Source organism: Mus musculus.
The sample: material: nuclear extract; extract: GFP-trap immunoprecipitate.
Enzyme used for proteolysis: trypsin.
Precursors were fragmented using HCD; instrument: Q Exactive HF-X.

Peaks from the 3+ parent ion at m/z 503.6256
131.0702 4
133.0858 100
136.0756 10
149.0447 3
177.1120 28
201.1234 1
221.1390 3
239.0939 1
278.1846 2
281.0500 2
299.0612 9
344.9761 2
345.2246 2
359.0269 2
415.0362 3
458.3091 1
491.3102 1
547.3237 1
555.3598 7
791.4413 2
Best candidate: KLFGTPFYPLIGR [90%]
Mods: none
Molecular formula: C75H113N17O16
Precursor mass error: -0.1 ppm
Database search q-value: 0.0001
Protein: Terminal uridylyltransferase 4 (Tut4, B2RX14)
Protein's organism: Mus musculus
Precursor neutral mass: 1507.855 Da
Residues whose order the peaks leave open: K1-T5, P6-F7, I11-R13
Assigned peaks:
- imm Y, 136.0756
- y5^2, 278.1846
- y3, 345.2246
- y4, 458.3091
- b5, 547.3237
- y5, 555.3598
- b7, 791.4413